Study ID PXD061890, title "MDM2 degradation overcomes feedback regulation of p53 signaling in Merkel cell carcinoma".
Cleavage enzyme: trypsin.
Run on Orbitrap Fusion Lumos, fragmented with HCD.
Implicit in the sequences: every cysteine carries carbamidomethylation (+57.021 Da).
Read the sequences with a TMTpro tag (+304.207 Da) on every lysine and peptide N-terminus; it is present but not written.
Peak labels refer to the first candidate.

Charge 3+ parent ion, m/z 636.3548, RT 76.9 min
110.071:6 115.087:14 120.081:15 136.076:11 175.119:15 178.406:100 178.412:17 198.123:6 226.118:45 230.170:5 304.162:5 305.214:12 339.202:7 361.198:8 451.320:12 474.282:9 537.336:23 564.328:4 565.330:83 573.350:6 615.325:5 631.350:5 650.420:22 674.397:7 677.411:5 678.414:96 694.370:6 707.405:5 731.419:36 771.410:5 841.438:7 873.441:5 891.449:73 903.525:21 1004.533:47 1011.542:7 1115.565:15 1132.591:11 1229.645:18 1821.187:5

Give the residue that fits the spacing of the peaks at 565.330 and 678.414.
The gap comes to 113.084. The residue that fits is leucine or isoleucine (L/I), residue mass 113.084.

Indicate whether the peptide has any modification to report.
No reportable modification.

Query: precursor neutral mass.
It comes to 1906.043 Da, via (m/z − 1.00728) × 3.

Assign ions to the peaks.
| m/z | ion |
|---|---|
| 175.119 | y1 +R |
| 361.198 | y2 +W |
| 474.282 | y3 +L |
| 573.350 | y4 +V |
| 674.397 | y5 +T |
| 731.419 | y6 +G |
| 891.449 | y7 +C |
| 1004.533 | y8 +I |
| 1132.591 | y9 +Q |
| 1229.645 | y10 +P |
| 615.325 | y10^2 |
| 565.330 | b2 +PY |
| 678.414 | b3 +L |
| 903.525 | b5 +PQ |
| 873.441 | y7-18 |
| 1115.565 | y9-17 |
| 537.336 | a2 |
| 650.420 | a3 |
| 198.123 | internal-PQ-28 |
| 226.118 | internal-PQ |
| 339.202 | internal-LPQ |
| 136.076 | imm Y |
| 305.214 | whole tag |

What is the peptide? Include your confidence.
PYLPQICGTVLWR - very strong, 99%